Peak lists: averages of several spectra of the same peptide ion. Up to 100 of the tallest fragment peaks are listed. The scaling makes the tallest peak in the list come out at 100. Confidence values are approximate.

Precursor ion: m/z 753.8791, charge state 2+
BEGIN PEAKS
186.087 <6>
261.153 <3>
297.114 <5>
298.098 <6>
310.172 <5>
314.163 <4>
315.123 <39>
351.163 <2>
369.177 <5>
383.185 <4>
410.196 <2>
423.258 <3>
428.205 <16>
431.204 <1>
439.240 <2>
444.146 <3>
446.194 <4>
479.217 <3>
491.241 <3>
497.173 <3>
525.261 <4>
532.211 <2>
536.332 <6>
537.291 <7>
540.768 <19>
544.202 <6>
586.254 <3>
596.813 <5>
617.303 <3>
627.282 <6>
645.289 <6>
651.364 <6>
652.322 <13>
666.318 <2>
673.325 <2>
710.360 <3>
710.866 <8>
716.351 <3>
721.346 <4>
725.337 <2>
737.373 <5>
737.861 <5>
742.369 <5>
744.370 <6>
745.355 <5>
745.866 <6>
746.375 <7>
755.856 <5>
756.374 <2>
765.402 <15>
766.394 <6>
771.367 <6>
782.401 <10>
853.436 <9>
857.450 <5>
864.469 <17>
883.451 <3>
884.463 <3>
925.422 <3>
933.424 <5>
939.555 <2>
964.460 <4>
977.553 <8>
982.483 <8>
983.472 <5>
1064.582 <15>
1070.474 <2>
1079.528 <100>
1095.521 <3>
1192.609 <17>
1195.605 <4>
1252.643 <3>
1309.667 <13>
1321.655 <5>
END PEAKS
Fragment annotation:
m/z 310.172: y2
m/z 423.258: y3
m/z 536.332: y4
m/z 651.364: y5
m/z 782.401: y6
m/z 853.436: y7
m/z 982.483: y8
m/z 1079.528: y9
m/z 1192.609: y10
m/z 596.813: y10++
m/z 1321.655: y11
m/z 186.087: b2
m/z 315.123: b3
m/z 428.205: b4
m/z 525.261: b5
m/z 725.337: b7
m/z 383.185: y6-NH3++
m/z 964.460: y8-H2O
m/z 652.322: y11-H2O++
m/z 297.114: b3-H2O
m/z 298.098: b3-NH3
m/z 410.196: b4-H2O
m/z 745.355: precursor-NH3++
m/z 314.163: int. AEL
m/z 544.202: int. PEAMD
m/z 745.866: precursor-NH3++ M+1
m/z 746.375: precursor-NH3++ M+2
m/z 983.472: y8 M+1
Proposed peptide: NAELPEAMDLLYK, confident, 99%
Calculated monoisotopic mass: 1505.7436 Da
Intensity explained: 56%
Order not shown by the fragments: N1-A2, Y12-K13

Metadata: This one is from Zea mays. Fragmentation was done with CID.